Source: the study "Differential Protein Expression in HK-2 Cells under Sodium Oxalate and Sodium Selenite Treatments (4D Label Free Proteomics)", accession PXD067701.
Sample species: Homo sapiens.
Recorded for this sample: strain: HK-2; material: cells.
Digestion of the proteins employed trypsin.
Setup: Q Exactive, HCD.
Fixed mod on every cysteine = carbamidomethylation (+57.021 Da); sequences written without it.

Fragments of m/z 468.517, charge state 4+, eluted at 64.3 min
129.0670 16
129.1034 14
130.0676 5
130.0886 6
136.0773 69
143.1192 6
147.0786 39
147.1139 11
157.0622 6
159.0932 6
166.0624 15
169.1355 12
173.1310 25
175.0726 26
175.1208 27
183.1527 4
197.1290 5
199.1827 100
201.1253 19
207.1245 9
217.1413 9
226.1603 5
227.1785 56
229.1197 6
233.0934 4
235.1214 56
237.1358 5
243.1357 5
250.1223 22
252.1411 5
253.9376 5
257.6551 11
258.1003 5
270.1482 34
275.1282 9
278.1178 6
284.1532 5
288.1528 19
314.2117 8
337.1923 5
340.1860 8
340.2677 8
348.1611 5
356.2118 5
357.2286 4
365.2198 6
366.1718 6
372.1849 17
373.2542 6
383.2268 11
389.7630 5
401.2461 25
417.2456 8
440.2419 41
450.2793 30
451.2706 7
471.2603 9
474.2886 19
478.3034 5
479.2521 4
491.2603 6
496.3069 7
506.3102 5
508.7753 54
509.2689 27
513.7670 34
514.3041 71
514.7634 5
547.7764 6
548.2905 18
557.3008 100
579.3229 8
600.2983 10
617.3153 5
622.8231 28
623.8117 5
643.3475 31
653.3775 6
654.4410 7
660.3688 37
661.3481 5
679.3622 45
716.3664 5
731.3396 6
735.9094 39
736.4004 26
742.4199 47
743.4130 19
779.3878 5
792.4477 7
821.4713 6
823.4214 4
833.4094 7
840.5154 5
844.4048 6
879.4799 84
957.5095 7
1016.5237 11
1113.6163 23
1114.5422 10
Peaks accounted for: y9++ 557.30, int LI-CO 199.18, y7 879.48, y4 514.30, int PH 235.12, int LI 227.18, y8++ 508.78, y6 742.42, b12++ 679.36, y7++ 440.24, y12++ 735.91, a2 147.08, b3-H2O 270.15, y5 643.35, y10++ 622.82, y1 175.12, b2 175.07, b4 401.25, int SL-CO 173.13, b3 288.15, int SL 201.13, y9-H2O++ 548.29, b4-H2O 383.23, y8 1016.52, y4++ 257.66, int PHHVE 600.30, int HH 275.13, int PH-CO 207.12, int SLI 314.21, y3 417.25, b5-H2O 496.31, y13++ 792.45, int VE 229.12, b2-H2O 157.06, int HV 237.14, int LE 243.14, int LMPH 479.25
Match: SSLIILMPHHVEPLER (near certain, 99%)
PTMs: none
Elemental formula: C84H139N23O23S
Calculated mass: 1870.0135 Da
Explained intensity: 62%
Bonds covered: 12 of 15
Protein: Serpin H1 (SERPINH1, P50454)
Measured neutral mass: 1870.039 Da